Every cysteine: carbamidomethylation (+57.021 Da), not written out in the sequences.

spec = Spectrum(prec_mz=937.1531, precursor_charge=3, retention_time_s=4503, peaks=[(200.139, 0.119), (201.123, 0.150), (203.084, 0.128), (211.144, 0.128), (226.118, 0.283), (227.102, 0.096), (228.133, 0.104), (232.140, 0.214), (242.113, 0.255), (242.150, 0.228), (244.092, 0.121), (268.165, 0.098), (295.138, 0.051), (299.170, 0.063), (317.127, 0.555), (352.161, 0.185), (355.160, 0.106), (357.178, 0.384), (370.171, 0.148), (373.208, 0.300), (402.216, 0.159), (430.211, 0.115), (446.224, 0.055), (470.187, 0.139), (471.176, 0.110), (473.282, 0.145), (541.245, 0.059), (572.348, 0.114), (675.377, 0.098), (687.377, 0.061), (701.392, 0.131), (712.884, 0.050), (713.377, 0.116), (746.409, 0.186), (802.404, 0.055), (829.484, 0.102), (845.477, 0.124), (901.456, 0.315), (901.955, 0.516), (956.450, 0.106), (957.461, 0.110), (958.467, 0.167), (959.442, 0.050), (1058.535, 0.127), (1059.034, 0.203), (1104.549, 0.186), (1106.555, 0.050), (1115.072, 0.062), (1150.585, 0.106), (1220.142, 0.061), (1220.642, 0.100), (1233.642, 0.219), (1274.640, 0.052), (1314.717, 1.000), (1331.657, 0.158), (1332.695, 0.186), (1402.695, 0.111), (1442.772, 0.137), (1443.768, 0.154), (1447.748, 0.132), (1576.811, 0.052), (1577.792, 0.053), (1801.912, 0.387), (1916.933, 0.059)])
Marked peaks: 473.282 is y4 | 572.348 is y5 | 701.392 is y6 | 829.484 is y7 | 1233.642 is y10 | 1447.748 is y12 | 1576.811 is y13 | 1801.912 is y15 | 901.456 is y15++ | 958.467 is y16++ | 1058.535 is y18++ | 1115.072 is y19++ | 1220.142 is y21++ | 1332.695 is y24++ | 242.113 is b3 | 370.171 is b5 | 1314.717 is y11-H2O | 1106.555 is y19-NH3++ | 295.138 is b4-H2O | 352.161 is b5-H2O | 675.377 is b8-H2O | 226.118 is GPA internal | 268.165 is GPI internal | 299.170 is VAQ internal | 355.160 is PQE internal | 470.187 is PQED internal | 901.955 is y15++ isotope | 1059.034 is y18++ isotope | 1220.642 is y21++ isotope
Proposed peptide: SGPAGPILSLNPQEDVEFQKEVAQVR isolated at M+1 [0.90]
Backbone bonds with an ion: 14 of 25
Protein: MKI67 FHA domain-interacting nucleolar phosphoprotein (NIFK, Q9BYG3)
Neutral mass: 2808.437 Da (M+1 peak)
Further peaks fit a co-eluting peptide: MANIQPQMLVAGATSIAR/2 at m/z 936.49, with 203.084 is b2 | 317.127 is b3 | 430.211 is b4 | 746.409 is y8 | 845.477 is y9 | 1442.772 is y14

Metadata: In terms of species, the sample is from Homo sapiens. Sample conditions: clinical group: rheumatoid arthritis; material: CD4+ T cells; treatment: tocilizumab; time: 4 months; method: LC-MS/MS Q Exactive. Precursor fragmentation: HCD.